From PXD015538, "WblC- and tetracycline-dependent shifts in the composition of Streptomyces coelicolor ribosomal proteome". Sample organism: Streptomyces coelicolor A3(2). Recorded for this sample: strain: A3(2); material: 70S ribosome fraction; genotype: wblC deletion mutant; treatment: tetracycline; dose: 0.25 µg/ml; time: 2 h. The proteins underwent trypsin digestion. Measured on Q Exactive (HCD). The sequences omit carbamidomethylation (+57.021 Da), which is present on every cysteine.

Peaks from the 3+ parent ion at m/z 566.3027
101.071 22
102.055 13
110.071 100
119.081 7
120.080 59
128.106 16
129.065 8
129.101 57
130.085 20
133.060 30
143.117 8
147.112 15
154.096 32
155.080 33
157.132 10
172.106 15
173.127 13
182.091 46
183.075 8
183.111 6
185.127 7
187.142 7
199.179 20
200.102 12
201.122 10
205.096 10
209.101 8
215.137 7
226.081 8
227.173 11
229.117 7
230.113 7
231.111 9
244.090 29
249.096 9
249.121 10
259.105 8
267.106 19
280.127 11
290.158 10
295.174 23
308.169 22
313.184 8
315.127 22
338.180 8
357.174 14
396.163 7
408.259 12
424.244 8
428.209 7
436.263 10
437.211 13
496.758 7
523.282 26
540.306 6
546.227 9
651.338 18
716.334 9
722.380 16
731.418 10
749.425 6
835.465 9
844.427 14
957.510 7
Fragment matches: a1 at 101.071, imm. E at 102.055, imm. H at 110.071, imm. F at 120.080, y2 at 133.060, internal AL-CO at 157.132, a2 at 172.106, b2-H2O at 182.091, b2-NH3 at 183.075, internal AL at 185.127, internal LL-CO at 199.179, b2 at 200.102, internal LD-CO at 201.122, internal FG at 205.096, internal LL at 227.173, internal LD at 229.117, internal DQ at 244.090, internal HE-H2O at 249.096, internal HE at 267.106, y3 at 280.127, b3-H2O at 295.174, internal GLH at 308.169, b3 at 313.184, internal DQA at 315.127, internal LDQ at 357.174, b4-H2O at 408.259, internal LDQA at 428.209, internal KGLH at 436.263, internal GLHE at 437.211, b5-H2O at 523.282, y5 at 546.227, b6-H2O at 651.338, y7 at 716.334, b7-H2O at 722.380, b8-H2O at 835.465, y8 at 844.427, y9 at 957.510
Best hit: QALLDQALKGLHEFGG (99%)
PTMs: none; Calculated mass: 1695.8944 Da; Matched intensity: 67%; Bond coverage: 8 of 15; Taxon: Streptomyces coelicolor; Residues whose order the peaks leave open: Q1-A2, L4-A7, G10-L11, H12-E13